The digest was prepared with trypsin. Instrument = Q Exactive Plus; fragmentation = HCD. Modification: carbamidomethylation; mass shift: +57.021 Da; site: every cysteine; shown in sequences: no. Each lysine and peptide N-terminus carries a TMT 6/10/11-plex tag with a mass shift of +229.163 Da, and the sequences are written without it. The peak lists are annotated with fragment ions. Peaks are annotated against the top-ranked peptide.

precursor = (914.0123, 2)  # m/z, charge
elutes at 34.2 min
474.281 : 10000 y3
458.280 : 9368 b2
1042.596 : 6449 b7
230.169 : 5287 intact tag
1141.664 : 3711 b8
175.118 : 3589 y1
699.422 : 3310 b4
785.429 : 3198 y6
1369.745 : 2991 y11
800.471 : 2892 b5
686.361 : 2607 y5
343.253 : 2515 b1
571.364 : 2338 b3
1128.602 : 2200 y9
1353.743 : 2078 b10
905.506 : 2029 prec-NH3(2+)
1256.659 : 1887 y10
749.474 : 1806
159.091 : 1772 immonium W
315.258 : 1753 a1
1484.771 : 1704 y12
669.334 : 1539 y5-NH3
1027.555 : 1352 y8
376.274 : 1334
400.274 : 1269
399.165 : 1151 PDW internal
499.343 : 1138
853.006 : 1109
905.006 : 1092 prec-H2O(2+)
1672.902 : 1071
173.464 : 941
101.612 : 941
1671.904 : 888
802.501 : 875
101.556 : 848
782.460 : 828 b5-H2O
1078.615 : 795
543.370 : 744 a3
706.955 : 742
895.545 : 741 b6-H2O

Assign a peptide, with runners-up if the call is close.
LDIQTIEVPDWLR
Reliability: 99%
Other contenders: nothing close
Probable co-eluting peptide: AVVFGVFEPYLK [z=2] - 376.27: y1 | 400.27: b2 | 499.34: b3 | 749.47: y4 | 802.50: b6 | 1078.62: b8